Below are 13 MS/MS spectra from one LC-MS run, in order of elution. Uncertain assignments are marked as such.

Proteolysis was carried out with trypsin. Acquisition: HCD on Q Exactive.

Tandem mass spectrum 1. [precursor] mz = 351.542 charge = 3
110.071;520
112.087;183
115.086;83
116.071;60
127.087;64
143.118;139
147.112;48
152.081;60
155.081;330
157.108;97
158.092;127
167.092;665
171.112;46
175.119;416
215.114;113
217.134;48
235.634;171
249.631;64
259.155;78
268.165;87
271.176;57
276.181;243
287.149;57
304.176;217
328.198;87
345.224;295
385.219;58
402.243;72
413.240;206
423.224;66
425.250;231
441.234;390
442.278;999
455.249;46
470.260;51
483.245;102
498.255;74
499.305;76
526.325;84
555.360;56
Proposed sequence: RFH[Carbamidomethyl]LPGIR 0.70; other 0.30
Measured neutral mass: 1051.604 Da
Matched peaks:
110.071;520 <H immonium>
112.087;183 <R-NH3 immonium>
115.086;83 <unassigned>
116.071;60 <unassigned>
127.087;64 <PG-CO internal>
143.118;139 <GI-CO internal>
147.112;48 <unassigned>
152.081;60 <unassigned>
155.081;330 <PG internal>
157.108;97 <y1-H2O>
158.092;127 <y1-NH3>
167.092;665 <unassigned>
171.112;46 <GI internal>
175.119;416 <y1>
215.114;113 <unassigned>
217.134;48 <unassigned>
235.634;171 <unassigned>
249.631;64 <b3++>
259.155;78 <unassigned>
268.165;87 <LPG internal>
271.176;57 <y2-NH3>
276.181;243 <a2>
287.149;57 <b2-NH3>
304.176;217 <b2>
328.198;87 <y3-NH3>
345.224;295 <y3>
385.219;58 <unassigned>
402.243;72 <unassigned>
413.240;206 <unassigned>
423.224;66 <unassigned>
425.250;231 <y4-NH3>
441.234;390 <unassigned>
442.278;999 <y4>
455.249;46 <unassigned>
470.260;51 <a3>
483.245;102 <unassigned>
498.255;74 <b3>
499.305;76 <unassigned>
526.325;84 <unassigned>
555.360;56 <y5>

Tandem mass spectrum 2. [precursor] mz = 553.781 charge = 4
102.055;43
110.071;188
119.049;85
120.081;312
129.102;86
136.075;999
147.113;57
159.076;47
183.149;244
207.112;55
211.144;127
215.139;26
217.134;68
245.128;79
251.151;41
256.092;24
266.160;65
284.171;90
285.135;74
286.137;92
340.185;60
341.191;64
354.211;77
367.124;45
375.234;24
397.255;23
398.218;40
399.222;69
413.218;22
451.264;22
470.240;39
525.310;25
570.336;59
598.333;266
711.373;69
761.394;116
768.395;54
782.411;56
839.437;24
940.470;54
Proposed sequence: KGPAPFYPLED[Carbamidomethyl]GTAGEQLHK 0.30; KGPAPFYPLEDGTAGE[Carbamidomethyl]QLHK 0.25; KGPAPFYPLE[Carbamidomethyl]DGTAGEQLHK 0.15; other 0.30
The doubt is over which residue is modified.
Measured neutral mass: 2211.095 Da
Matched peaks, assuming the first:
102.055;43 <E immonium>
110.071;188 <H immonium>
119.049;85 <unassigned>
120.081;312 <F immonium>
129.102;86 <y1-H2O>
136.075;999 <Y immonium>
147.113;57 <y1>
159.076;47 <GT internal>
183.149;244 <PL-CO internal>
207.112;55 <unassigned>
211.144;127 <PL internal>
215.139;26 <unassigned>
217.134;68 <b5-H2O++>
245.128;79 <PF internal>
251.151;41 <LH internal>
256.092;24 <unassigned>
266.160;65 <y2-H2O>
284.171;90 <y2>
285.135;74 <unassigned>
286.137;92 <unassigned>
340.185;60 <PLE internal>
341.191;64 <unassigned>
354.211;77 <b4>
367.124;45 <unassigned>
375.234;24 <unassigned>
397.255;23 <y3>
398.218;40 <unassigned>
399.222;69 <unassigned>
413.218;22 <PAPF internal>
451.264;22 <b5>
470.240;39 <unassigned>
525.310;25 <y4>
570.336;59 <a6>
598.333;266 <b6>
711.373;69 <y6>
761.394;116 <b7>
768.395;54 <unassigned>
782.411;56 <y7>
839.437;24 <unassigned>
940.470;54 <y9>

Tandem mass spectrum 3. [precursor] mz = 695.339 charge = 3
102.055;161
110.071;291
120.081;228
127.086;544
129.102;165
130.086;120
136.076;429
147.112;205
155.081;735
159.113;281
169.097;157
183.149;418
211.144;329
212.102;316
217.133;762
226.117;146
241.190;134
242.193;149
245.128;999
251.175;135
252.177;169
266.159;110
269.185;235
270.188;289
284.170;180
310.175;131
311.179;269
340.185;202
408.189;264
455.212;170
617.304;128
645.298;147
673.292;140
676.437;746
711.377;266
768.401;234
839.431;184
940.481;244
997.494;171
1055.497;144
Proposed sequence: GPAPFYPLEDGTAGE[Carbamidomethyl]QLHK 0.65; other 0.35
Measured neutral mass: 2082.995 Da
Matched peaks:
102.055;161 <E immonium>
110.071;291 <H immonium>
120.081;228 <F immonium>
127.086;544 <a2>
129.102;165 <y1-H2O>
130.086;120 <y1-NH3>
136.076;429 <Y immonium>
147.112;205 <y1>
155.081;735 <b2>
159.113;281 <unassigned>
169.097;157 <unassigned>
183.149;418 <unassigned>
211.144;329 <unassigned>
212.102;316 <unassigned>
217.133;762 <unassigned>
226.117;146 <b3>
241.190;134 <unassigned>
242.193;149 <unassigned>
245.128;999 <unassigned>
251.175;135 <unassigned>
252.177;169 <unassigned>
266.159;110 <y2-H2O>
269.185;235 <unassigned>
270.188;289 <unassigned>
284.170;180 <y2>
310.175;131 <unassigned>
311.179;269 <unassigned>
340.185;202 <PLE internal>
408.189;264 <PFY internal>
455.212;170 <PLED internal>
617.304;128 <unassigned>
645.298;147 <unassigned>
673.292;140 <unassigned>
676.437;746 <unassigned>
711.377;266 <y5>
768.401;234 <y6>
839.431;184 <y7>
940.481;244 <y8>
997.494;171 <y9>
1055.497;144 <unassigned>

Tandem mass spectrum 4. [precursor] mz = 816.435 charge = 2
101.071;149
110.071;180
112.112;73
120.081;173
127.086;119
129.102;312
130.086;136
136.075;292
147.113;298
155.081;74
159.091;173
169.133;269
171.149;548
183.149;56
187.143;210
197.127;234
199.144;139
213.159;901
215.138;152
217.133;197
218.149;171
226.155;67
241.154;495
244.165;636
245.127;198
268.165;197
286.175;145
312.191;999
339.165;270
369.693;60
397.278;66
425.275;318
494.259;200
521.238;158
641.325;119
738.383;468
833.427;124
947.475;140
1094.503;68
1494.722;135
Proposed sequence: [Delta:H(2)C(2)]-TIALIM[Oxidation]NSSGSTGLPK 0.75; other 0.25
Measured neutral mass: 1630.855 Da
Matched peaks:
101.071;149 <unassigned>
110.071;180 <unassigned>
112.112;73 <unassigned>
120.081;173 <unassigned>
127.086;119 <unassigned>
129.102;312 <y1-H2O>
130.086;136 <y1-NH3>
136.075;292 <unassigned>
147.113;298 <y1>
155.081;74 <unassigned>
159.091;173 <unassigned>
169.133;269 <unassigned>
171.149;548 <unassigned>
183.149;56 <unassigned>
187.143;210 <unassigned>
197.127;234 <unassigned>
199.144;139 <unassigned>
213.159;901 <a2>
215.138;152 <unassigned>
217.133;197 <unassigned>
218.149;171 <unassigned>
226.155;67 <y2-H2O>
241.154;495 <b2>
244.165;636 <y2>
245.127;198 <unassigned>
268.165;197 <GLP internal>
286.175;145 <unassigned>
312.191;999 <b3>
339.165;270 <unassigned>
369.693;60 <unassigned>
397.278;66 <a4>
425.275;318 <b4>
494.259;200 <unassigned>
521.238;158 <unassigned>
641.325;119 <unassigned>
738.383;468 <unassigned>
833.427;124 <y9>
947.475;140 <y10>
1094.503;68 <y11>
1494.722;135 <unassigned>

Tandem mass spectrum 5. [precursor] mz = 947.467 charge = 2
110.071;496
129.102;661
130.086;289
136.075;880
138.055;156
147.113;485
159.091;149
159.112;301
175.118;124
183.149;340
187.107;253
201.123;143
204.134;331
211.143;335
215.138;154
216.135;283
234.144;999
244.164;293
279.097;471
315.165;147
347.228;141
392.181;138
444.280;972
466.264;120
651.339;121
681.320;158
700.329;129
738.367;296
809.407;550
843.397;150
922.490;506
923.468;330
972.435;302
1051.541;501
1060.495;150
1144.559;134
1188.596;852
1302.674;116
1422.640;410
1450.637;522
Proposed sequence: none found
Measured neutral mass: 1892.919 Da

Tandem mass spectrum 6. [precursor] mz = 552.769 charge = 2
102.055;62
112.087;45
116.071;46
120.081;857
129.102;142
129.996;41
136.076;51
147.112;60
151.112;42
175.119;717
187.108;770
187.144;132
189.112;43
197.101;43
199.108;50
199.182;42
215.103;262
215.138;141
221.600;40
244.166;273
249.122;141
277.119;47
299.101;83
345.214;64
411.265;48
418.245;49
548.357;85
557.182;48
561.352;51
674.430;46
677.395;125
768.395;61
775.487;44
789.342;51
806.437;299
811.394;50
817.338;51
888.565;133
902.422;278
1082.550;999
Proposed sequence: FEEELFLR, carrying a sodium ion in place of a proton (+21.982 Da) at an undetermined site 0.90
Measured neutral mass: 1103.523 Da
Matched peaks:
102.055;62 <E immonium>
112.087;45 <R-NH3 immonium>
116.071;46 <unassigned>
120.081;857 <F immonium>
129.102;142 <unassigned>
129.996;41 <unassigned>
136.076;51 <unassigned>
147.112;60 <unassigned>
151.112;42 <unassigned>
175.119;717 <y1>
187.108;770 <unassigned>
187.144;132 <unassigned>
189.112;43 <unassigned>
197.101;43 <unassigned>
199.108;50 <unassigned>
199.182;42 <unassigned>
215.103;262 <unassigned>
215.138;141 <unassigned>
221.600;40 <unassigned>
244.166;273 <unassigned>
249.122;141 <unassigned>
277.119;47 <unassigned>
299.101;83 <b2>
345.214;64 <unassigned>
411.265;48 <unassigned>
418.245;49 <y3-NH3>
548.357;85 <y4>
557.182;48 <b4>
561.352;51 <unassigned>
674.430;46 <unassigned>
677.395;125 <y5>
768.395;61 <unassigned>
775.487;44 <unassigned>
789.342;51 <a6>
806.437;299 <y6>
811.394;50 <unassigned>
817.338;51 <b6>
888.565;133 <unassigned>
902.422;278 <unassigned>
1082.550;999 <unassigned>

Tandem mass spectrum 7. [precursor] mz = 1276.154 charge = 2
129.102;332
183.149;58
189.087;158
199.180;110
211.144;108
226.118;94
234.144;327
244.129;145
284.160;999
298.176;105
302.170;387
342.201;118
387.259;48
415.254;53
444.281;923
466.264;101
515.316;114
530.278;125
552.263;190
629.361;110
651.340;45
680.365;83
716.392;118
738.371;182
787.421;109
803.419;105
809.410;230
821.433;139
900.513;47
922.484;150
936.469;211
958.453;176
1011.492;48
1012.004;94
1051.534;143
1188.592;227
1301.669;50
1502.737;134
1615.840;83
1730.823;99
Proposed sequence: STLIDKYDLSNLHEIASGGAPLSK, carrying a sodium ion in place of a proton (+21.982 Da) at an undetermined site 0.90
Measured neutral mass: 2550.293 Da
Matched peaks:
129.102;332 <y1-H2O>
183.149;58 <PL-CO internal>
189.087;158 <b2>
199.180;110 <unassigned>
211.144;108 <PL internal>
226.118;94 <GAP internal>
234.144;327 <y2>
244.129;145 <DK internal>
284.160;999 <b3-H2O>
298.176;105 <PLS internal>
302.170;387 <b3>
342.201;118 <LID internal>
387.259;48 <a4>
415.254;53 <b4>
444.281;923 <y4>
466.264;101 <unassigned>
515.316;114 <y5>
530.278;125 <b5>
552.263;190 <unassigned>
629.361;110 <y7>
651.340;45 <y13++>
680.365;83 <unassigned>
716.392;118 <y8>
738.371;182 <unassigned>
787.421;109 <y9>
803.419;105 <b7-H2O>
809.410;230 <unassigned>
821.433;139 <b7>
900.513;47 <y10>
922.484;150 <unassigned>
936.469;211 <b8>
958.453;176 <unassigned>
1011.492;48 <unassigned>
1012.004;94 <unassigned>
1051.534;143 <y11>
1188.592;227 <y12>
1301.669;50 <y13>
1502.737;134 <y15>
1615.840;83 <y16>
1730.823;99 <unassigned>

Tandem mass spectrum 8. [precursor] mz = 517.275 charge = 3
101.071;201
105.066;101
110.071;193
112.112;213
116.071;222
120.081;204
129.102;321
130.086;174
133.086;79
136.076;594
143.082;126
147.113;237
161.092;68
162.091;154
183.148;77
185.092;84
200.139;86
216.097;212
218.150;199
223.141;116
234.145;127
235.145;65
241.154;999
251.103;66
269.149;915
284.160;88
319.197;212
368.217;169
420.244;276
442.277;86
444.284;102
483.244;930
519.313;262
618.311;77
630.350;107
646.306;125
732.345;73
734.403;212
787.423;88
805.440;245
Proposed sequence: [Delta:H(2)C(2)]-EIVDYVASQVTTAK 0.90
Modified residues: an acetaldehyde adduct on the N-terminus
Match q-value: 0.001
Measured neutral mass: 1548.803 Da
Matched peaks:
101.071;201 <Q immonium>
105.066;101 <unassigned>
110.071;193 <unassigned>
112.112;213 <unassigned>
116.071;222 <unassigned>
120.081;204 <unassigned>
129.102;321 <y1-H2O>
130.086;174 <y1-NH3>
133.086;79 <unassigned>
136.076;594 <Y immonium>
143.082;126 <unassigned>
147.113;237 <y1>
161.092;68 <unassigned>
162.091;154 <unassigned>
183.148;77 <unassigned>
185.092;84 <unassigned>
200.139;86 <y2-H2O>
216.097;212 <SQ internal>
218.150;199 <y2>
223.141;116 <unassigned>
234.145;127 <unassigned>
235.145;65 <unassigned>
241.154;999 <a2>
251.103;66 <unassigned>
269.149;915 <b2>
284.160;88 <unassigned>
319.197;212 <y3>
368.217;169 <b3>
420.244;276 <y4>
442.277;86 <unassigned>
444.284;102 <unassigned>
483.244;930 <b4>
519.313;262 <y5>
618.311;77 <a5>
630.350;107 <y6-NH3>
646.306;125 <b5>
732.345;73 <unassigned>
734.403;212 <y7>
787.423;88 <y8-H2O>
805.440;245 <y8>

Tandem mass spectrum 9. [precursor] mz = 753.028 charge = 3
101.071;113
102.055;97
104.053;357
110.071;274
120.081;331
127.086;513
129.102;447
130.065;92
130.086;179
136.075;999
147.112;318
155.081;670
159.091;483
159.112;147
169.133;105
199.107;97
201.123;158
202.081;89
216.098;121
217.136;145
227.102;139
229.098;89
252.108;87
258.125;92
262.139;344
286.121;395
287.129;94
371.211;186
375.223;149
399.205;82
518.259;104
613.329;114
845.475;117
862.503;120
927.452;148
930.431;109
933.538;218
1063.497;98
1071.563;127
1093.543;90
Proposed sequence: GPMIMSGYVNNPEATNALIDK + a sodium ion in place of a proton (+21.982 Da) (site open) 0.40; other 0.60
Measured neutral mass: 2256.062 Da
Matched peaks:
101.071;113 <unassigned>
102.055;97 <unassigned>
104.053;357 <M immonium>
110.071;274 <unassigned>
120.081;331 <unassigned>
127.086;513 <a2>
129.102;447 <y1-H2O>
130.065;92 <unassigned>
130.086;179 <y1-NH3>
136.075;999 <Y immonium>
147.112;318 <y1>
155.081;670 <b2>
159.091;483 <unassigned>
159.112;147 <unassigned>
169.133;105 <unassigned>
199.107;97 <unassigned>
201.123;158 <unassigned>
202.081;89 <unassigned>
216.098;121 <TN internal>
217.136;145 <unassigned>
227.102;139 <unassigned>
229.098;89 <PM internal>
252.108;87 <unassigned>
258.125;92 <a3>
262.139;344 <y2>
286.121;395 <b3>
287.129;94 <unassigned>
371.211;186 <a4>
375.223;149 <y3>
399.205;82 <b4>
518.259;104 <unassigned>
613.329;114 <unassigned>
845.475;117 <y8>
862.503;120 <unassigned>
927.452;148 <unassigned>
930.431;109 <unassigned>
933.538;218 <unassigned>
1063.497;98 <unassigned>
1071.563;127 <unassigned>
1093.543;90 <y10>

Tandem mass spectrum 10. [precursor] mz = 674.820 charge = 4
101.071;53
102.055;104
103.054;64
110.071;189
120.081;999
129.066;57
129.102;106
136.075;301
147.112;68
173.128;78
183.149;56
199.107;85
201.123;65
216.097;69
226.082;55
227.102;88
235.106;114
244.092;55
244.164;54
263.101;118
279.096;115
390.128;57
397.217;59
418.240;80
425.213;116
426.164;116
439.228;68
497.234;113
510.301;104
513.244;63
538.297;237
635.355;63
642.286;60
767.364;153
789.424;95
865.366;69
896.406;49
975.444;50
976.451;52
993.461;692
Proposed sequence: VTSHLPPGFNEYDFVPESFDRDK 0.90
Modified residues: none
Elemental formula: C123H174N30O39
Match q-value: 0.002
Measured neutral mass: 2695.251 Da
Cleavage: one end was not made by the enzyme
Matched peaks:
101.071;53 <unassigned>
102.055;104 <E immonium>
103.054;64 <unassigned>
110.071;189 <H immonium>
120.081;999 <F immonium>
129.066;57 <unassigned>
129.102;106 <y1-H2O>
136.075;301 <Y immonium>
147.112;68 <y1>
173.128;78 <a2>
183.149;56 <unassigned>
199.107;85 <PE-CO internal>
201.123;65 <b2>
216.097;69 <NE-CO internal>
226.082;55 <NE-H2O internal>
227.102;88 <PE internal>
235.106;114 <SF internal>
244.092;55 <NE internal>
244.164;54 <unassigned>
263.101;118 <DF internal>
279.096;115 <YD internal>
390.128;57 <unassigned>
397.217;59 <a4>
418.240;80 <y3>
425.213;116 <b4>
426.164;116 <YDF internal>
439.228;68 <TSHL internal>
497.234;113 <y8++>
510.301;104 <a5>
513.244;63 <PPGFN internal>
538.297;237 <b5>
635.355;63 <b6>
642.286;60 <PPGFNE internal>
767.364;153 <y6>
789.424;95 <b8>
865.366;69 <unassigned>
896.406;49 <y7>
975.444;50 <y8-H2O>
976.451;52 <y8-H2O isotope>
993.461;692 <y8>

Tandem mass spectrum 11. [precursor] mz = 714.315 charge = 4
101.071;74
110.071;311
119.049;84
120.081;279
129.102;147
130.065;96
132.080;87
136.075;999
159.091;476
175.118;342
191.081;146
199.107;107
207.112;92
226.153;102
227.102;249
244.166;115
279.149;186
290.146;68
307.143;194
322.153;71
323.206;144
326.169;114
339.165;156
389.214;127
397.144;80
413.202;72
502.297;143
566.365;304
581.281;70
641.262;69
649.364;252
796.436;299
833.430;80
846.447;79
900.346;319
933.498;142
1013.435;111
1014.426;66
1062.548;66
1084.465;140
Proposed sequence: DGW[Dioxidation]LHSGDIAYWDEDEHFFIVDR 0.40; DGW[Dioxidation]LHSGDLAYWDEDEHFFIVDR 0.40; other 0.20
The sequence fits with Ile and with Leu.
Measured neutral mass: 2853.231 Da
Matched peaks, assuming the first:
101.071;74 <unassigned>
110.071;311 <H immonium>
119.049;84 <unassigned>
120.081;279 <F immonium>
129.102;147 <unassigned>
130.065;96 <unassigned>
132.080;87 <unassigned>
136.075;999 <Y immonium>
159.091;476 <W immonium>
175.118;342 <y1>
191.081;146 <unassigned>
199.107;107 <unassigned>
207.112;92 <unassigned>
226.153;102 <unassigned>
227.102;249 <unassigned>
244.166;115 <unassigned>
279.149;186 <unassigned>
290.146;68 <y2>
307.143;194 <unassigned>
322.153;71 <unassigned>
323.206;144 <unassigned>
326.169;114 <unassigned>
339.165;156 <unassigned>
389.214;127 <y3>
397.144;80 <HSGD internal>
413.202;72 <unassigned>
502.297;143 <y4>
566.365;304 <unassigned>
581.281;70 <unassigned>
641.262;69 <b5>
649.364;252 <y5>
796.436;299 <y6>
833.430;80 <unassigned>
846.447;79 <unassigned>
900.346;319 <b8>
933.498;142 <y7>
1013.435;111 <b9>
1014.426;66 <unassigned>
1062.548;66 <y8>
1084.465;140 <b10>

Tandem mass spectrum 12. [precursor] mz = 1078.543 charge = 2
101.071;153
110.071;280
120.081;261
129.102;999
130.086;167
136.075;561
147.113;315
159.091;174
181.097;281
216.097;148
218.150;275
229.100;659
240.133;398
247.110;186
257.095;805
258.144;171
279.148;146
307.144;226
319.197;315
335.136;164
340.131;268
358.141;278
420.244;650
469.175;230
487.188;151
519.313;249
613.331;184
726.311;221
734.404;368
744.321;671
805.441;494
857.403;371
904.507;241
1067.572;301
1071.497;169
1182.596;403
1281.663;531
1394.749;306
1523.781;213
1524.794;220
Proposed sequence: [Acetyl]-TMTEKEIVDYVASQVTTAK 0.90
Modified residues: acetylation on the N-terminus
Elemental formula: C93H154N22O34S
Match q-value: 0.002
Measured neutral mass: 2155.071 Da
Matched peaks:
101.071;153 <Q immonium>
110.071;280 <unassigned>
120.081;261 <unassigned>
129.102;999 <y1-H2O>
130.086;167 <y1-NH3>
136.075;561 <Y immonium>
147.113;315 <y1>
159.091;174 <unassigned>
181.097;281 <unassigned>
216.097;148 <SQ internal>
218.150;275 <y2>
229.100;659 <unassigned>
240.133;398 <EK-H2O internal>
247.110;186 <a2>
257.095;805 <b2-H2O>
258.144;171 <EK internal>
279.148;146 <unassigned>
307.144;226 <unassigned>
319.197;315 <y3>
335.136;164 <unassigned>
340.131;268 <unassigned>
358.141;278 <b3-H2O>
420.244;650 <y4>
469.175;230 <unassigned>
487.188;151 <b4-H2O>
519.313;249 <y5>
613.331;184 <unassigned>
726.311;221 <unassigned>
734.404;368 <y7>
744.321;671 <b6-H2O>
805.441;494 <y8>
857.403;371 <b7-H2O>
904.507;241 <y9>
1067.572;301 <y10>
1071.497;169 <b9-H2O>
1182.596;403 <y11>
1281.663;531 <y12>
1394.749;306 <y13>
1523.781;213 <y14>
1524.794;220 <y14 isotope>

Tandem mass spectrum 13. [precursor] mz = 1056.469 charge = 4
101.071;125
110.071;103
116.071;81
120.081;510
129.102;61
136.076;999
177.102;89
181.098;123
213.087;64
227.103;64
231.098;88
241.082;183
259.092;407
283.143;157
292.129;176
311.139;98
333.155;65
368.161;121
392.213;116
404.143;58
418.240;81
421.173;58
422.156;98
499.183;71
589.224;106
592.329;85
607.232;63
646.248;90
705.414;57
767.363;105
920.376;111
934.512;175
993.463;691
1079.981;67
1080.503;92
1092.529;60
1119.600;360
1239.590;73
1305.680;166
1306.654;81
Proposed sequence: [Acetyl]-TDYQGFQSM[Oxidation]YTFVTSHLPPGFNEYDFVPESFDRDK 0.25; [Acetyl]-TDYQGFQSMYTFVTSH[Oxidation]LPPGFNEYDFVPESFDRDK 0.05; other 0.70
The doubt is over which residue is modified.
Measured neutral mass: 4221.847 Da
Matched peaks, assuming the first:
101.071;125 <Q immonium>
110.071;103 <H immonium>
116.071;81 <a1>
120.081;510 <F immonium>
129.102;61 <y1-H2O>
136.076;999 <Y immonium>
177.102;89 <unassigned>
181.098;123 <unassigned>
213.087;64 <unassigned>
227.103;64 <PE internal>
231.098;88 <a2>
241.082;183 <b2-H2O>
259.092;407 <b2>
283.143;157 <unassigned>
292.129;176 <YQ internal>
311.139;98 <unassigned>
333.155;65 <QGF internal>
368.161;121 <unassigned>
392.213;116 <unassigned>
404.143;58 <b3-H2O>
418.240;81 <y3>
421.173;58 <unassigned>
422.156;98 <b3>
499.183;71 <SM[Oxidation]YT internal>
589.224;106 <b5-H2O>
592.329;85 <unassigned>
607.232;63 <b5>
646.248;90 <unassigned>
705.414;57 <unassigned>
767.363;105 <y6>
920.376;111 <unassigned>
934.512;175 <unassigned>
993.463;691 <y8>
1079.981;67 <y18++>
1080.503;92 <unassigned>
1092.529;60 <y9>
1119.600;360 <unassigned>
1239.590;73 <y10>
1305.680;166 <unassigned>
1306.654;81 <unassigned>